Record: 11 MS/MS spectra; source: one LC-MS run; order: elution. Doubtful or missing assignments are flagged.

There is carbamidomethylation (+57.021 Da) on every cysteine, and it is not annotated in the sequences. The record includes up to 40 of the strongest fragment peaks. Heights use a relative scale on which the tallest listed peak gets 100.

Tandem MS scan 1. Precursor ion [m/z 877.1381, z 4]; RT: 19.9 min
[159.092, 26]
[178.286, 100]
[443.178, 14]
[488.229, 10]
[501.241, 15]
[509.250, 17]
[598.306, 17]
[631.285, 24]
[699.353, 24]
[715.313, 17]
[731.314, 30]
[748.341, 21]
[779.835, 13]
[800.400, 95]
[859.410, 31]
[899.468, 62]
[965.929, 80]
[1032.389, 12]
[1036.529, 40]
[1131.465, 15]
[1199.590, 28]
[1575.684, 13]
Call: RMAEENKWTDNAEPTEDSSDYHVTTSQHAR
Estimated probability: 90%
Also possible: none
Intensity explained: 74% | Bond coverage: 11 of 29 | Measured neutral mass: 3504.523 Da | Order not fixed by the main ion series: R1-E4, E5-N6, W8-D10, N11-E13, P14-D20, S26-R30
Ions assigned:
* 159.09 = immonium W
* 443.18 = PTED internal
* 488.23 = b4
* 598.31 = y5
* 631.29 = b10++
* 699.35 = y6
* 715.31 = b12-NH3++
* 731.31 = b6
* 779.84 = b13-NH3++
* 800.40 = y7
* 859.41 = b7
* 899.47 = y8
* 965.93 = y17++
* 1036.53 = y9
* 1199.59 = y10
* 1575.68 = b13

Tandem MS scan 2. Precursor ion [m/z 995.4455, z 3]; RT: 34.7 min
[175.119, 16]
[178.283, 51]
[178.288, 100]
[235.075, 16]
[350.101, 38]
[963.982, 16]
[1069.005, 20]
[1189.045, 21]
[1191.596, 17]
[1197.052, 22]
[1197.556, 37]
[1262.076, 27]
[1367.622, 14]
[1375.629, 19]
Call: SM[+15.9949]DLEQECEQLREELNETNSETKR
Estimated probability: 60%
Also possible: none
Measured neutral mass: 2983.315 Da
Ions assigned:
* 175.12 = y1
* 235.08 = b2
* 350.10 = b3
* 1191.60 = y10
* 1197.05 = y19++
* 1197.56 = y19++ M+1
* 1375.63 = y22++

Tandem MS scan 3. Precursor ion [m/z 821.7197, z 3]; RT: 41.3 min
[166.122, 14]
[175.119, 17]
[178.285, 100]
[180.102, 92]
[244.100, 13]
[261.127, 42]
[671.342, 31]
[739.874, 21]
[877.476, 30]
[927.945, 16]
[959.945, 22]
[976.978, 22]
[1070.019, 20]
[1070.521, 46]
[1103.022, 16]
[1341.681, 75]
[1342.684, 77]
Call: IM[+15.9949]WVM[+15.9949]YEHPETHFEELALR
Estimated probability: 90%
Also possible: none
Intensity explained: 45% | Bond coverage: 5 of 18 | Measured neutral mass: 2462.137 Da | Order not fixed by the main ion series: I1-M2, W3-E7, P9-H12, F13-L18
Ions assigned:
* 175.12 = y1
* 261.13 = b2
* 671.34 = y11++
* 739.87 = y12++
* 877.48 = y7
* 1341.68 = y11
* 1342.68 = y11 M+1

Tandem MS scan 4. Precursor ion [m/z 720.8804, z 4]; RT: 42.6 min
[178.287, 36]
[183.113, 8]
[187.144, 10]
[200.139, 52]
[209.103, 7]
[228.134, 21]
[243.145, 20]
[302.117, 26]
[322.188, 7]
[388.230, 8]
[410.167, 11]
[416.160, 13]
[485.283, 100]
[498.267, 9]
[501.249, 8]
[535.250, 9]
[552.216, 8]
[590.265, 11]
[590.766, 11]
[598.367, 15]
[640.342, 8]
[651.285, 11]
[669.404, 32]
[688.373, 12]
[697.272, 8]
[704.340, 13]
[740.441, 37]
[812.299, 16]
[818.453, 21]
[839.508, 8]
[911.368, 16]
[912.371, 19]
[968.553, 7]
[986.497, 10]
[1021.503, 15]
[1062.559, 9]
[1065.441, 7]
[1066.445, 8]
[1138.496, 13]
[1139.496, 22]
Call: AAQQVATLHGGKFPETFEEVAALPGVGR
Estimated probability: 90%
Also possible: none
Intensity explained: 37% | Bond coverage: 8 of 27 | Measured neutral mass: 2879.492 Da | Order not fixed by the main ion series: A1-V5, A6-E18, G25-R28
Ions assigned:
* 243.15 = y5++
* 388.23 = y4
* 485.28 = y5
* 498.27 = b5
* 598.37 = y6
* 669.40 = y7
* 740.44 = y8
* 839.51 = y9
* 968.55 = y10
* 1021.50 = b19++

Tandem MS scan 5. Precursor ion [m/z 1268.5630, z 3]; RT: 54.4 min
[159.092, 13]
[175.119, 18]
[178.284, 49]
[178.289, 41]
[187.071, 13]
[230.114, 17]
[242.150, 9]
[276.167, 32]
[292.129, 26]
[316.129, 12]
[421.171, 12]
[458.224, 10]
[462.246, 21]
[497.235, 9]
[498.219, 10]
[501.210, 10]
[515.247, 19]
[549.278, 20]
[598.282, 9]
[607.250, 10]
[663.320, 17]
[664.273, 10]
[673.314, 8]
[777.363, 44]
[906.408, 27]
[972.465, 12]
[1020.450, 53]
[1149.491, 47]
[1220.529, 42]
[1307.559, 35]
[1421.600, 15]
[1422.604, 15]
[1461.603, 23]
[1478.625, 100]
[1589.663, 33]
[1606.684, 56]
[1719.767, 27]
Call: GETQVTDQLTGYGQWEYQIQGNSAENENNSWTR
Estimated probability: 99%
Also possible: none
Intensity explained: 88% | Bond coverage: 18 of 32 | Measured neutral mass: 3802.667 Da | Order not fixed by the main ion series: G1-E2, T3-V5, T6-L9, T10-Q18
Ions assigned:
* 159.09 = immonium W
* 175.12 = y1
* 187.07 = b2
* 230.11 = TQ internal
* 242.15 = QL internal
* 276.17 = y2
* 292.13 = YQ internal
* 316.13 = WE internal
* 421.17 = EYQ internal
* 458.22 = ETQV internal
* 462.25 = y3
* 497.24 = b5-H2O
* 498.22 = b5-NH3
* 501.21 = GQWE internal
* 515.25 = b5
* 549.28 = y4
* 598.28 = b6-H2O
* 607.25 = QWEY internal
* 663.32 = y5
* 777.36 = y6
* 906.41 = y7
* 972.47 = b9
* 1020.45 = y8
* 1149.49 = y9
* 1220.53 = y10
* 1307.56 = y11
* 1421.60 = y12
* 1422.60 = y12 M+1
* 1461.60 = y13-NH3
* 1478.63 = y13
* 1589.66 = y14-NH3
* 1606.68 = y14
* 1719.77 = y15

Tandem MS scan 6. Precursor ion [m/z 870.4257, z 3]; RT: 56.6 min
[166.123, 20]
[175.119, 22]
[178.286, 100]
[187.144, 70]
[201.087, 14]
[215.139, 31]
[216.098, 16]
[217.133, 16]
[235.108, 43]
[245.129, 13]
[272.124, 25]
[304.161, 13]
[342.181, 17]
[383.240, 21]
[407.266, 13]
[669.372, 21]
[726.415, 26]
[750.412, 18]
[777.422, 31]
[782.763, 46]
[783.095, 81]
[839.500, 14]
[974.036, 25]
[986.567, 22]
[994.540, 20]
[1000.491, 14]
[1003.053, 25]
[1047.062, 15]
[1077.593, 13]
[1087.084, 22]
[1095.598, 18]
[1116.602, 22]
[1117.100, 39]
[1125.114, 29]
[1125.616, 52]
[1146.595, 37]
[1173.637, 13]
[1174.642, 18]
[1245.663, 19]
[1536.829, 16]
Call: TINTLNDTGSM[+15.9949]EAVCFLTELHVK
Estimated probability: 90%
Also possible: none
Intensity explained: 22% | Bond coverage: 7 of 22 | Measured neutral mass: 2608.255 Da | Order not fixed by the main ion series: T1-I2, N3-A13, T18-L20, H21-K23
Ions assigned:
* 187.14 = a2
* 215.14 = b2
* 383.24 = y3
* 726.42 = y6
* 839.50 = y7
* 986.57 = y8
* 1146.60 = y9
* 1245.66 = y10

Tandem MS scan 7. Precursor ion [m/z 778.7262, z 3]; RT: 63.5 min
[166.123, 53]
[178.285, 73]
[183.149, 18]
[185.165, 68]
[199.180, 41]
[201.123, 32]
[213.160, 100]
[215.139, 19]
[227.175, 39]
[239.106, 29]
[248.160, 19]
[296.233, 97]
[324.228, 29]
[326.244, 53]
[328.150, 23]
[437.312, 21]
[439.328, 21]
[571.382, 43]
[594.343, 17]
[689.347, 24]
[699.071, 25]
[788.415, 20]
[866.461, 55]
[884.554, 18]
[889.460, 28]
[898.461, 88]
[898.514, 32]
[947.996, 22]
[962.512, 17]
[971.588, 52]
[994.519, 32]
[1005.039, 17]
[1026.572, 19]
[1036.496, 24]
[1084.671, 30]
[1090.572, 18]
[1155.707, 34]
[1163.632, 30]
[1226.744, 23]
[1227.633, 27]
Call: LASQLSGWELNVM[+15.9949]TVDDLQAK
Estimated probability: 60%
Also possible: none
Measured neutral mass: 2333.157 Da
Ions assigned:
* 201.12 = y2-NH3
* 689.35 = y6
* 788.42 = y7
* 889.46 = y8
* 1036.50 = y9

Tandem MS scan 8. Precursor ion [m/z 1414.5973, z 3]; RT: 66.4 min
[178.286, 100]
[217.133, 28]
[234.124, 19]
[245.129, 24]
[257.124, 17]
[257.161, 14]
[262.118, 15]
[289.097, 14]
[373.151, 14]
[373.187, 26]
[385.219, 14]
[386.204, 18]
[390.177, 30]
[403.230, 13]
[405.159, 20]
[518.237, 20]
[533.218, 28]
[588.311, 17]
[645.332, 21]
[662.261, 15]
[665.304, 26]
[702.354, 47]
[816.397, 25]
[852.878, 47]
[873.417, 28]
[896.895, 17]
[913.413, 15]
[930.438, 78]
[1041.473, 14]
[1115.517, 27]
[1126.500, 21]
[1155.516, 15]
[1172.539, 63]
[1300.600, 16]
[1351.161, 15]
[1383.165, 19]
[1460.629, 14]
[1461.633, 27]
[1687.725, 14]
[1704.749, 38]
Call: NFQQFFGDDSPFCQEGSPFQSSPFCQGGQGGNGGGQQQK
Estimated probability: 90%
Also possible: none
Intensity explained: 81% | Bond coverage: 16 of 38 | Measured neutral mass: 4240.770 Da | Order not fixed by the main ion series: N1-F2, F6-S22, P23-F24, G28-Q29, G35-Q36, Q37-K39
Ions assigned:
* 217.13 = PF-CO internal
* 234.12 = a2
* 245.13 = PF internal
* 257.12 = QQ internal
* 257.16 = y2-H2O
* 262.12 = b2
* 289.10 = CQ internal
* 373.15 = b3-NH3
* 373.19 = PFQ internal
* 385.22 = y3-H2O
* 386.20 = y3-NH3
* 390.18 = b3
* 403.23 = y3
* 405.16 = PFC internal
* 518.24 = b4
* 533.22 = PFCQ internal
* 588.31 = y5
* 645.33 = y6
* 662.26 = PFCQE internal
* 665.30 = b5
* 702.35 = y7
* 816.40 = y8
* 852.88 = y17++
* 873.42 = y9
* 913.41 = y10-NH3
* 930.44 = y10
* 1041.47 = y11-NH3
* 1115.52 = y12
* 1155.52 = y13-NH3
* 1172.54 = y13
* 1300.60 = y14
* 1460.63 = y15
* 1687.73 = y17-NH3
* 1704.75 = y17

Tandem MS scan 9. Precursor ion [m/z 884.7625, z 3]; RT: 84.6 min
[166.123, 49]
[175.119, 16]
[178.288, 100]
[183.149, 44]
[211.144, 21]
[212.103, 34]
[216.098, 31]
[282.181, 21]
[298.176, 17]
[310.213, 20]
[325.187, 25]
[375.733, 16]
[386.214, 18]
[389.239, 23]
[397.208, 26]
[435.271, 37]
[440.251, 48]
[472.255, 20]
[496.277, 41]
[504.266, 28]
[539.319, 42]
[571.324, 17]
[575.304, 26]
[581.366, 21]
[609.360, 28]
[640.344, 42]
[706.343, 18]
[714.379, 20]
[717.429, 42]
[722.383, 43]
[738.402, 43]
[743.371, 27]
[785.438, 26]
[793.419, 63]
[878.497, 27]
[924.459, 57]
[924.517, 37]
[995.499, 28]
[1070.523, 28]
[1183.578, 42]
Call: FATAGVDVPDSVFYTSAMATADFLR
Estimated probability: 90%
Also possible: none
Intensity explained: 24% | Bond coverage: 7 of 24 | Measured neutral mass: 2651.266 Da | Order not fixed by the main ion series: F1-Y14, T15-S16, T20-D22, F23-L24
Ions assigned:
* 175.12 = y1
* 435.27 = y3
* 722.38 = y6
* 743.37 = b8-H2O
* 793.42 = y7
* 924.46 = y8
* 995.50 = y9
* 1183.58 = y11

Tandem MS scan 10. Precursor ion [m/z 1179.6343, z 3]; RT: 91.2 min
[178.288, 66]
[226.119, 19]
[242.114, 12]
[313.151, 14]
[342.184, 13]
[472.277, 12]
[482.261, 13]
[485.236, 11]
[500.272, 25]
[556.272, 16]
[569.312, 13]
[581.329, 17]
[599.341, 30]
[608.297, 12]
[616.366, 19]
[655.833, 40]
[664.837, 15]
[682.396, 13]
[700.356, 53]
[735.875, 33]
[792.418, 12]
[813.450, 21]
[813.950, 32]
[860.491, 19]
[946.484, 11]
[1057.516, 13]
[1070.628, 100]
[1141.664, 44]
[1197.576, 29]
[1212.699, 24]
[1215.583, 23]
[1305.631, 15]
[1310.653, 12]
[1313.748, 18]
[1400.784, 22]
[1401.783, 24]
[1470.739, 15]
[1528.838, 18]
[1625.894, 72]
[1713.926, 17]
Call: LGTEVVSDQQGTIAALLGASPGASTAAPIMLNLLEK
Estimated probability: 90%
Also possible: none
Intensity explained: 71% | Bond coverage: 14 of 35 | Measured neutral mass: 3535.881 Da | Order not fixed by the main ion series: L1-V5, S7-Q10, G11-T12, I13-A15, L16-S20, G22-A23, P28-I29, M30-L31, N32-K36
Ions assigned:
* 226.12 = PGA internal
* 242.11 = SPG internal
* 313.15 = GASP internal
* 342.18 = PIM internal
* 472.28 = a5
* 482.26 = b5-H2O
* 485.24 = PGASTA internal
* 500.27 = b5
* 569.31 = PIMLN internal
* 581.33 = b6-H2O
* 599.34 = b6
* 616.37 = y5
* 682.40 = PIMLNL internal
* 813.45 = y16++
* 813.95 = y16++ M+1
* 860.49 = y7
* 1057.52 = b10
* 1070.63 = y9
* 1141.66 = y10
* 1197.58 = b12-H2O
* 1212.70 = y11
* 1215.58 = b12
* 1310.65 = b13-H2O
* 1313.75 = y12
* 1400.78 = y13
* 1401.78 = y13 M+1
* 1470.74 = b15
* 1528.84 = y15
* 1625.89 = y16

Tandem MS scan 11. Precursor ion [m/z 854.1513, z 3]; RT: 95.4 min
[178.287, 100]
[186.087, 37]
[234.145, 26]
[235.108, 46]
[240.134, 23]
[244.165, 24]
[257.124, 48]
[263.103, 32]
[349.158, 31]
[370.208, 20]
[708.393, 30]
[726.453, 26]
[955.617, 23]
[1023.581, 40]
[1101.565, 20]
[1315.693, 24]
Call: NAALPILFAALLAEEPVEIQNVPK
Estimated probability: 60%
Also possible: none
Measured neutral mass: 2559.432 Da
Ions assigned:
* 186.09 = b2
* 244.17 = y2
* 257.12 = b3
* 370.21 = b4
* 1023.58 = y9

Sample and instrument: Material from Escherichia coli was analysed. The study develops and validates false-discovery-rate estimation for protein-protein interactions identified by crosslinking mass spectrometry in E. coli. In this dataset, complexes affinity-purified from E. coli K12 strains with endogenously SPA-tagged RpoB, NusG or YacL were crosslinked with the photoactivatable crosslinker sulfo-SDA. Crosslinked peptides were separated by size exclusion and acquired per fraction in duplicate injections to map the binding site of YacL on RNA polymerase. Sample conditions: run type: fraction series; strain: K12; material: affinity pull-down eluate from cell lysate; genotype: SPA-tagged yacL; treatment: anti-FLAG pull-down, bait YacL; extract: sulfo-SDA crosslinked tryptic peptides, peptide size exclusion fraction; fraction: SEC fraction 07. Enzymatic digestion was performed using trypsin. Which instrument? Orbitrap Fusion Lumos.